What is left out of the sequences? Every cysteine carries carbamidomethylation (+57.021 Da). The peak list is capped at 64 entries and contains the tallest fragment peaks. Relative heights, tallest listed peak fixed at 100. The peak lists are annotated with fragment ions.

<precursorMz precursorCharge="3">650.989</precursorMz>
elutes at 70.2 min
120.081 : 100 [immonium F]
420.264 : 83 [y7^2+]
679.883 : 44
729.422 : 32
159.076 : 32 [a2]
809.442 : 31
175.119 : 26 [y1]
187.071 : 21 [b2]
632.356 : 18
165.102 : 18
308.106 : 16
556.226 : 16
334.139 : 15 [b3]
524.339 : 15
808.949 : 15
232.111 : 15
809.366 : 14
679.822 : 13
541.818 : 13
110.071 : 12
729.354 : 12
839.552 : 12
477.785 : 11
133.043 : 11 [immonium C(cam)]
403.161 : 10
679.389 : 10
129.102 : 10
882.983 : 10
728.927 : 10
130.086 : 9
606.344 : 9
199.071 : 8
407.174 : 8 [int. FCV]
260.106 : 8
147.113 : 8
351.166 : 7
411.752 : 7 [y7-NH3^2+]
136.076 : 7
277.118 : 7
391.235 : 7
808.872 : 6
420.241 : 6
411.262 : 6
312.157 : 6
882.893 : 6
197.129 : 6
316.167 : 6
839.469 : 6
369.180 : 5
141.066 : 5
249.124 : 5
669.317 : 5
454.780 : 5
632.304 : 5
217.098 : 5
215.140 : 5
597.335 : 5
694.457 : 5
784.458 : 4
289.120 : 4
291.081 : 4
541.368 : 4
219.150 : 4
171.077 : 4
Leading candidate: DAFCVFEQN[Deamidated]QGLPLRR (0.70) or DAFCVFEQNQ[Deamidated]GLPLRR (0.10) or DAFCVFEQ[Deamidated]NQGLPLRR (0.05)
Source protein: Amine oxidase [copper-containing] 3 (AOC3, Q16853) | Location: 427-442 | Organism: Homo sapiens | Observed mass: 1949.945 Da

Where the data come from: The sample under study is from Homo sapiens. Conditions of this sample: clinical group: histologically normal; time: adult; material: colon; extract: SDS-PAGE gel protein fractionation; method: gel fractionation, LTQ Orbitrap Elite; fraction: 09. Cleavage enzyme: trypsin. Fragmentation type: HCD.